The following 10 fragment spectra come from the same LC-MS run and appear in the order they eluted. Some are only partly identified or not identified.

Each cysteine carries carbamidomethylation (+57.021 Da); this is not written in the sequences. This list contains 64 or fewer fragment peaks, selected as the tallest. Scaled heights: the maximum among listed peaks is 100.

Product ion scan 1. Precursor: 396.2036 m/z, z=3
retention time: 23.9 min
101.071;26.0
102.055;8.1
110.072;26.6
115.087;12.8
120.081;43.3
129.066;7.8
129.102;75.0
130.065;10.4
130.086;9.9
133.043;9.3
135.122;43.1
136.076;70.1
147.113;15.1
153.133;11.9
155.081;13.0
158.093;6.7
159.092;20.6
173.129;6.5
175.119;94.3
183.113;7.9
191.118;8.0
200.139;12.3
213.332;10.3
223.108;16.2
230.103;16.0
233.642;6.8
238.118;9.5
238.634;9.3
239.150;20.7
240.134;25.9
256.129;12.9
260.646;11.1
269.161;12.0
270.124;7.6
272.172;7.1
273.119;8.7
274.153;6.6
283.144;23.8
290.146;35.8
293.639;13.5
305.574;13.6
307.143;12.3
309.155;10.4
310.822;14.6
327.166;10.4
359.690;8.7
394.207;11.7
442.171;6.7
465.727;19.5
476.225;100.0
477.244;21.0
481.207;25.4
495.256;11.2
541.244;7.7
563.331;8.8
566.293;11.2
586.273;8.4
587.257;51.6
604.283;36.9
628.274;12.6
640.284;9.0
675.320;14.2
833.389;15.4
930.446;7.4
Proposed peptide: QKPGTAQWDR [99%]
Modifications: none
Error: -0.1 ppm
Backbone bonds with an ion: 7 of 9
Measured neutral mass: 1185.589 Da
Termini: one end was not made by the enzyme
Annotation: 101.071 a1, 120.081 b2-H2O++, 155.081 int(PG), 158.093 y1-NH3, 159.092 W immonium, 175.119 y1, 230.103 y3-NH3++, 238.118 int(PGT-H2O), 239.150 b2-H2O, 240.134 b2-NH3, 256.129 int(PGT), 273.119 y2-NH3, 290.146 y2, 293.639 y4-H2O++, 327.166 int(PGTA), 394.207 b4-NH3, 465.727 y8++, 476.225 y3, 495.256 b5-NH3, 566.293 b6-NH3, 586.273 y4-H2O, 587.257 y4-NH3, 604.283 y4, 675.320 y5, 833.389 y7, 930.446 y8

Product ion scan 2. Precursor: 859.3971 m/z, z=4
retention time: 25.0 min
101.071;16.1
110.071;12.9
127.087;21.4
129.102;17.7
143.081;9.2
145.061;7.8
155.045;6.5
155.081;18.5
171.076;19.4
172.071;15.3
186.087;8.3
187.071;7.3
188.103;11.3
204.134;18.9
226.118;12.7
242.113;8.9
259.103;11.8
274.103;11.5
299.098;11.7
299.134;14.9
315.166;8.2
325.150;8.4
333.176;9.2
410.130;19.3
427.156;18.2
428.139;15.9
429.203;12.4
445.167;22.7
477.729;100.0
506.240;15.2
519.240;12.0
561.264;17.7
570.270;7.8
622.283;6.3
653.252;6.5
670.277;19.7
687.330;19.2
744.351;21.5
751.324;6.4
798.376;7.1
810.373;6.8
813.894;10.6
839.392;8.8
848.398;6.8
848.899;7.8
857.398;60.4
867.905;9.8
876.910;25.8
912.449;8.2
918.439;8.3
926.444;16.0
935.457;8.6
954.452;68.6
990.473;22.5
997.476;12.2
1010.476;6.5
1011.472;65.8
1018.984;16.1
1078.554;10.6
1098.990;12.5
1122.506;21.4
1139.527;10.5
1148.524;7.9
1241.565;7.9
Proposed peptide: no reliable match
Measured neutral mass: 3433.559 Da

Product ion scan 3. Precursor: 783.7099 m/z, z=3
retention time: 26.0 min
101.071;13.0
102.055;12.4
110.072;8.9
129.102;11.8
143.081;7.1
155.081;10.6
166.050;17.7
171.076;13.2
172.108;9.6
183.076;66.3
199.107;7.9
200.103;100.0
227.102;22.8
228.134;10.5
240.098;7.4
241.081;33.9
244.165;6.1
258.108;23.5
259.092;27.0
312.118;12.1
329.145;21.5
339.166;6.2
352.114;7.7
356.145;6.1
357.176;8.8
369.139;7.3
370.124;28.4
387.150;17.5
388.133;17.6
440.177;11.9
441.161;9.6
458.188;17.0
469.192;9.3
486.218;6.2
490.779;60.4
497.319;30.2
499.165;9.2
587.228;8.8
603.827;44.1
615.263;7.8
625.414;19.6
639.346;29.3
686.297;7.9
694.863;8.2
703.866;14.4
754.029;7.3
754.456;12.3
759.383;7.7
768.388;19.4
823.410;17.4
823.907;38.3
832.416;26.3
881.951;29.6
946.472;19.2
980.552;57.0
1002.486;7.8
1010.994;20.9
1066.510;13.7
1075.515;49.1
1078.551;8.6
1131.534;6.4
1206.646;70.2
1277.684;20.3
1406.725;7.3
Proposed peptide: AQEEEVQEEAPEPEEKPRPK [99%]
Modifications: none
Error: -2.3 ppm
Backbone bonds with an ion: 14 of 19
Measured neutral mass: 2348.108 Da
Termini: one end was not made by the enzyme
Annotation: 101.071 Q immonium, 102.055 E immonium, 129.102 y1-H2O, 172.108 a2, 183.076 b2-NH3, 199.107 int(PE-CO), 200.103 b2, 227.102 int(PE), 228.134 int(VQ), 240.098 int(QE-H2O), 241.081 int(EE-H2O), 244.165 y2, 258.108 int(QE), 259.092 int(EE), 312.118 b3-NH3, 329.145 b3, 339.166 int(EVQ-H2O), 356.145 int(EPE), 357.176 int(EVQ), 369.139 int(QEE-H2O), 370.124 int(EEE-H2O), 387.150 int(QEE), 388.133 int(EEE), 440.177 b4-H2O, 441.161 b4-NH3, 458.188 b4, 486.218 int(EEVQ), 490.779 y8++, 497.319 y4, 587.228 b5, 603.827 y10++, 625.414 y5, 639.346 y11++, 686.297 b6, 694.863 y12-H2O++, 703.866 y12++, 754.456 y6, 759.383 y13-H2O++, 768.388 y13++, 823.410 y14-H2O++, 823.907 y14-NH3++, 832.416 y14++, 881.951 y15++, 946.472 y16++, 980.552 y8, 1002.486 y17-NH3++, 1010.994 y17++, 1066.510 y18-H2O++, 1075.515 y18++, 1206.646 y10, 1277.684 y11, 1406.725 y12

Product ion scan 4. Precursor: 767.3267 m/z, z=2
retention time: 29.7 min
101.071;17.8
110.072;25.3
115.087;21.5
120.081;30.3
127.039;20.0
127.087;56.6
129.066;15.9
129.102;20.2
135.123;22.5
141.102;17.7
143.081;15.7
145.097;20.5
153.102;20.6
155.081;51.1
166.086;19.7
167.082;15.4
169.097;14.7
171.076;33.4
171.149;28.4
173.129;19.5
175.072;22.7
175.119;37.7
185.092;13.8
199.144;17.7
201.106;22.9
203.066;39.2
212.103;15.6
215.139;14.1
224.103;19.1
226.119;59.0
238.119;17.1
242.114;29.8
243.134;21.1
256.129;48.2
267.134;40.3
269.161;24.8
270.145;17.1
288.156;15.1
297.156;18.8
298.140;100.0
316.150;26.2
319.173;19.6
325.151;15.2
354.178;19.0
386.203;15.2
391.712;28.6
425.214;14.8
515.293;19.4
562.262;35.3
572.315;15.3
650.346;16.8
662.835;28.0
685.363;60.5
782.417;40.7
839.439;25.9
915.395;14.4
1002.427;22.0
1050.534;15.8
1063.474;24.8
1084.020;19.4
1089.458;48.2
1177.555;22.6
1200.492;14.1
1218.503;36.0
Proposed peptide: DSIESSSHEHGTTF [99%]
Modifications: none
Error: +0.6 ppm
Backbone bonds with an ion: 8 of 13
Measured neutral mass: 1532.639 Da
Termini: one end was not made by the enzyme
Annotation: 110.072 H immonium, 120.081 F immonium, 166.086 y1, 175.072 a2, 203.066 b2, 267.134 y2, 288.156 a3, 298.140 b3-H2O, 316.150 b3, 562.262 y5, 915.395 y8, 1002.427 y9, 1089.458 y10, 1200.492 y11-H2O, 1218.503 y11

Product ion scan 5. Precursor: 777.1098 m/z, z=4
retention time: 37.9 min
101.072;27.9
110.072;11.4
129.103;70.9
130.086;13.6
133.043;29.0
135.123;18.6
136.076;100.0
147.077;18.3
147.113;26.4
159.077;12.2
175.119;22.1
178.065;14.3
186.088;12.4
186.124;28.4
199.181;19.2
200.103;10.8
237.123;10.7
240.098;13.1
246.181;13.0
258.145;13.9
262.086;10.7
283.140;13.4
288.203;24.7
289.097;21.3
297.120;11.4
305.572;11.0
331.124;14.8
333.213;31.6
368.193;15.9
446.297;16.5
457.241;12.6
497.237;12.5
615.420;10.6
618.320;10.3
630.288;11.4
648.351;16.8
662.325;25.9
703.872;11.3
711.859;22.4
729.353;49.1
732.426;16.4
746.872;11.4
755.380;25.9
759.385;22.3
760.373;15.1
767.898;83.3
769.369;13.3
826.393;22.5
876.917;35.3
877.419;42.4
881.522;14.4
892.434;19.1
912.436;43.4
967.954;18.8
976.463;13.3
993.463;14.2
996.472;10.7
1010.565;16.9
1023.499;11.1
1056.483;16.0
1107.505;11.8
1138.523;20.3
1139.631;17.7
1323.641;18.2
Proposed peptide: VGKGDSGQYTCQATNDVGKDMCSAQLSVK at M+1 [99%]
Modifications: only the fixed ones
Backbone bonds with an ion: 17 of 28
Measured neutral mass: 3104.410 Da (M+1 peak)
Annotation: 101.072 Q immonium, 129.103 a2, 130.086 y1-NH3, 133.043 C(cam) immonium, 136.076 Y immonium, 147.113 y1, 159.077 int(SA), 186.088 int(GQ), 186.124 int(GK), 200.103 int(QA), 246.181 y2, 262.086 int(TC), 289.097 int(CQ), 331.124 int(TND), 333.213 y3, 446.297 y4, 457.241 b5, 497.237 b10++, 662.325 y12++, 711.859 y13++, 729.353 b8, 732.426 y7, 760.373 y14-H2O++, 769.369 y14++, 826.393 y15++, 876.917 y16++, 877.419 y16++ 13C, 912.436 y17++, 967.954 y18-NH3++, 976.463 y18++, 993.463 b10, 1023.499 y9, 1056.483 y19++, 1138.523 y10, 1323.641 y12

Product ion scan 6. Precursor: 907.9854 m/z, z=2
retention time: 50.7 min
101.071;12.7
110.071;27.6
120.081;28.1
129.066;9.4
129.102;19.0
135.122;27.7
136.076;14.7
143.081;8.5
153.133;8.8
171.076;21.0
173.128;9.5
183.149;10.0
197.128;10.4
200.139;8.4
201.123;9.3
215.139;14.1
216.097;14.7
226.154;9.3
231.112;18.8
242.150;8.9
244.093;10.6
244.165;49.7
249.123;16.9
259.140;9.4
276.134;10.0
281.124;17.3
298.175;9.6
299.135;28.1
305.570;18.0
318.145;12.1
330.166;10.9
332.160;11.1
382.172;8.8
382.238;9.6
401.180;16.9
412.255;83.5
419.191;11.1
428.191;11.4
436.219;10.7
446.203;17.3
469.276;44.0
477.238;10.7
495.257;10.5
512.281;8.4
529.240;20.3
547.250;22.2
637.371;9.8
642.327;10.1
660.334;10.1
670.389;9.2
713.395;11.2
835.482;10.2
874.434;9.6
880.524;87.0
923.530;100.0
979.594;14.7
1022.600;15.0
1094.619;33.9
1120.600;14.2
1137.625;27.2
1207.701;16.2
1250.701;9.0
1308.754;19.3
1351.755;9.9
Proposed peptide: AGSTFTIDVPISGR(+0.98)PAPK [90%]
Modifications: citrullination on R14
Error: -0.6 ppm
Backbone bonds with an ion: 10 of 17
Measured neutral mass: 1813.956 Da
Annotation: 101.071 a2, 120.081 F immonium, 129.066 b2, 129.102 y1-H2O, 173.128 int(IS-CO), 197.128 int(VP), 201.123 int(IS), 215.139 int(TI), 216.097 b3, 226.154 y2-H2O, 231.112 int(TF-H2O), 244.165 y2, 249.123 int(TF), 298.175 y3-NH3, 299.135 b4-H2O, 330.166 int(TID), 412.255 y4, 446.203 b5-H2O, 512.281 int(PISGR(+0.98)), 547.250 b6-H2O, 660.334 b7-H2O, 713.395 y7, 874.434 b9-H2O, 923.530 y9, 1022.600 y10, 1120.600 y11-NH3, 1137.625 y11, 1250.701 y12, 1351.755 y13

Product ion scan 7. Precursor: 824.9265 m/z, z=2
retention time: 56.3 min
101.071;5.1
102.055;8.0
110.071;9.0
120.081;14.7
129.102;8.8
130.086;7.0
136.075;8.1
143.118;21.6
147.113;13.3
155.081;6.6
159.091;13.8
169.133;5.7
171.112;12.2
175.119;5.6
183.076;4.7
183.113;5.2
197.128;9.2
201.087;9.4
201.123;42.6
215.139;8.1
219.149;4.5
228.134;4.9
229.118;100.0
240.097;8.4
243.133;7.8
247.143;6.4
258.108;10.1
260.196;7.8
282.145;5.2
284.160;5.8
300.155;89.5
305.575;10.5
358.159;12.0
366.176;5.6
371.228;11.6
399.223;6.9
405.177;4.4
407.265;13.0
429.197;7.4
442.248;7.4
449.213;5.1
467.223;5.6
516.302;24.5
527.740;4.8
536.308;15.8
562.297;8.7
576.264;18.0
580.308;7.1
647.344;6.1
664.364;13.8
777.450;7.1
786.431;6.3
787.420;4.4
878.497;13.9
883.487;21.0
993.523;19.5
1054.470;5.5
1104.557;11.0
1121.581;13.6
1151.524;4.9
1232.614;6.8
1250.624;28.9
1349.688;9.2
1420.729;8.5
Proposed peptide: VEAVEQDTLQEFLK [99%]
Modifications: none
Error: +1.7 ppm
Backbone bonds with an ion: 12 of 13
Measured neutral mass: 1647.838 Da
Termini: one end was not made by the enzyme
Annotation: 101.071 Q immonium, 102.055 E immonium, 120.081 F immonium, 129.102 y1-H2O, 130.086 y1-NH3, 143.118 int(AV-CO), 147.113 y1, 171.112 int(AV), 183.076 int(EA-H2O), 197.128 int(TL-H2O), 201.087 int(EA), 201.123 a2, 215.139 int(TL), 229.118 b2, 240.097 int(EQ-H2O), 258.108 int(EQ), 260.196 y2, 282.145 b3-H2O, 300.155 b3, 371.228 a4, 399.223 b4, 405.177 int(QEF), 407.265 y3, 429.197 int(EAVE), 536.308 y4, 647.344 y5-NH3, 664.364 y5, 777.450 y6, 878.497 y7, 993.523 y8, 1104.557 y9-NH3, 1121.581 y9, 1232.614 y10-H2O, 1250.624 y10, 1349.688 y11, 1420.729 y12

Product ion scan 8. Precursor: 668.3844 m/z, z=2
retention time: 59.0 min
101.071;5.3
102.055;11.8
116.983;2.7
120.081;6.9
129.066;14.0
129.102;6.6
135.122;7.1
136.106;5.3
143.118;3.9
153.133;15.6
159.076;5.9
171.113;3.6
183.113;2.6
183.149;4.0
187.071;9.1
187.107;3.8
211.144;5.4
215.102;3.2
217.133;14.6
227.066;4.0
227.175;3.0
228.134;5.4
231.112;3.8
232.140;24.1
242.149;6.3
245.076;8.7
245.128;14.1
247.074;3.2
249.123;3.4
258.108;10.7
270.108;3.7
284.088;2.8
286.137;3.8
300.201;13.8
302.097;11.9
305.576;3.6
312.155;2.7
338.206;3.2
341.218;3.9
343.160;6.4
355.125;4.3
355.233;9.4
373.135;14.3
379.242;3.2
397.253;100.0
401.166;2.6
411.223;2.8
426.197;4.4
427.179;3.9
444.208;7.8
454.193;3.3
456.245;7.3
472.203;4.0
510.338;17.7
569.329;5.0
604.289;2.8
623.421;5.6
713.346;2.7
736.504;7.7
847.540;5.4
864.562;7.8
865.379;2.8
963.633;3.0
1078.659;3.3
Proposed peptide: AGEDVQLLIPFK(+6.02) [99%]
Modifications: a heavy SILAC label on K12
Error: +0.1 ppm
Backbone bonds with an ion: 10 of 11
Measured neutral mass: 1334.754 Da
Annotation: 101.071 a2, 102.055 E immonium, 120.081 F immonium, 129.066 b2, 135.122 y1-H2O, 136.106 y1-NH3, 153.133 y1, 159.076 int(GE-CO), 183.149 int(IP-CO), 187.071 int(GE), 187.107 int(DV-CO), 211.144 int(IP), 215.102 int(DV), 217.133 int(PF-CO), 227.066 int(ED-H2O), 227.175 int(LL), 228.134 int(VQ), 242.149 int(QL), 245.076 int(ED), 245.128 int(PF), 258.108 b3, 284.088 int(GED-H2O), 300.201 y2, 302.097 int(GED), 341.218 int(VQL), 343.160 int(DVQ), 355.125 b4-H2O, 355.233 int(QLL), 373.135 b4, 379.242 y3-H2O, 397.253 y3, 401.166 int(GEDV), 444.208 a5, 454.193 b5-H2O, 456.245 int(DVQL), 472.203 b5, 510.338 y4, 623.421 y5, 713.346 b7, 736.504 y6, 847.540 y7-NH3, 864.562 y7, 963.633 y8, 1078.659 y9

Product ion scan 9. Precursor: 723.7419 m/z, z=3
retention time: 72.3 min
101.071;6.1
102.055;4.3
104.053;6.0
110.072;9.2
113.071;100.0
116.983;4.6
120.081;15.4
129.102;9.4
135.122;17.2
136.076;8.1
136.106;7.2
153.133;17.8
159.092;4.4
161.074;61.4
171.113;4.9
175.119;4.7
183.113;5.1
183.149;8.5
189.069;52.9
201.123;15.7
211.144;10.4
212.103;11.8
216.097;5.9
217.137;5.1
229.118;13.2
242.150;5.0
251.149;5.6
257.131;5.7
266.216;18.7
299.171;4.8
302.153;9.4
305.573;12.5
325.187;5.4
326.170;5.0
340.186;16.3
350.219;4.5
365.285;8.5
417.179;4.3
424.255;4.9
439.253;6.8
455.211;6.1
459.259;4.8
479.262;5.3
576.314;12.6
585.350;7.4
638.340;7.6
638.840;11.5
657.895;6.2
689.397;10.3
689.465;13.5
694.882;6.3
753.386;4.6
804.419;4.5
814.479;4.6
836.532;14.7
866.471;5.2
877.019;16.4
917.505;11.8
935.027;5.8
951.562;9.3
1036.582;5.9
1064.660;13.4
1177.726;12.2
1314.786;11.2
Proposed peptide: GMLDPLEVHLLDFPNIVIK(+6.02) [99%]
Modifications: a heavy SILAC label on K19
Error: +1.3 ppm
Backbone bonds with an ion: 11 of 18
Measured neutral mass: 2168.204 Da
Annotation: 102.055 E immonium, 104.053 M immonium, 110.072 H immonium, 120.081 F immonium, 135.122 y1-H2O, 136.106 y1-NH3, 153.133 y1, 161.074 a2, 183.149 y3++, 189.069 b2, 201.123 int(LD-CO), 211.144 int(PL), 212.103 int(PN), 229.118 int(LD), 251.149 int(HL), 266.216 y2, 302.153 b3, 325.187 int(PNI), 326.170 int(LDP), 340.186 int(PLE), 350.219 int(VHL), 365.285 y3, 417.179 b4, 424.255 int(PNIV), 439.253 int(LDPL), 455.211 int(DPLE), 479.262 int(LEVH), 576.314 int(PLEVH), 657.895 y11++, 689.397 int(PLEVHL), 689.465 y6, 836.532 y7, 877.019 y15++, 951.562 y8, 1177.726 y10, 1314.786 y11

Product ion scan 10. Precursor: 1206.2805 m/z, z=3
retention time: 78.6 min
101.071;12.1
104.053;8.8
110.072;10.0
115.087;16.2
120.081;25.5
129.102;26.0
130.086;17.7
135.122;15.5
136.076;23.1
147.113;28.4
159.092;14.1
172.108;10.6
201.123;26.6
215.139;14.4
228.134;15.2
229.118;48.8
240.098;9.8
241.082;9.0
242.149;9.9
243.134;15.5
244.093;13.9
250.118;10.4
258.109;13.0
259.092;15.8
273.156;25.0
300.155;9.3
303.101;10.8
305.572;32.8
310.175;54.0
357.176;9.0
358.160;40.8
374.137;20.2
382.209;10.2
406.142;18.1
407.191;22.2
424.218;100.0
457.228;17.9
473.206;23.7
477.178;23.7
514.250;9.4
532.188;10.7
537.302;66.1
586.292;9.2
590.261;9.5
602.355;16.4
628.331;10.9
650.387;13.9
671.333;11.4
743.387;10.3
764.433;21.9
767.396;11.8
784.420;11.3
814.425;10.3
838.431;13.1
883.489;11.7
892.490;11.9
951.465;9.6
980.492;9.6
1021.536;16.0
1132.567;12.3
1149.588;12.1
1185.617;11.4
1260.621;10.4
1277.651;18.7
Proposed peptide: VEEVGRLAAGLAGSLEEQMAGLRQQEQNIINYK at M+2 [40%]; else VEEVGRLAAGLAGSLEEQ(+0.98)MAGLRQQEQNIINYK at M+1 [20%]; else VEEVGRLAAGLAGSLEEQMAGLRQ(+0.98)QEQNIINYK at M+1 [15%]; else VEEVGRLAAGLAGSLEEQMAGLRQQ(+0.98)EQNIINYK at M+1 [15%]
Either deamidation, or the instrument picked a heavier isotope.
Measured neutral mass: 3615.820 Da (M+2 peak)
Annotation under the best match: 101.071 Q immonium, 104.053 M immonium, 129.102 y1-H2O, 130.086 y1-NH3, 136.076 Y immonium, 147.113 y1, 201.123 a2, 215.139 int(LE-CO), 228.134 int(NI), 229.118 b2, 240.098 int(EQ-H2O), 241.082 int(EE-H2O), 242.149 int(AGL), 243.134 int(LE), 258.109 int(EQ), 259.092 int(EE), 310.175 y2, 358.160 b3, 407.191 y3-NH3, 424.218 y3, 457.228 b4, 514.250 b5, 537.302 y4, 650.387 y5, 764.433 y6, 892.490 y7, 1021.536 y8, 1132.567 y9-NH3, 1149.588 y9, 1260.621 y22++, 1277.651 y10

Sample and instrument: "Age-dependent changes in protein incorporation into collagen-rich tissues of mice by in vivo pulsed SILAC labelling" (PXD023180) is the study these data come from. The sample material stems from Mus musculus. The protein sample was treated with trypsin for digestion. Fragmentation: HCD.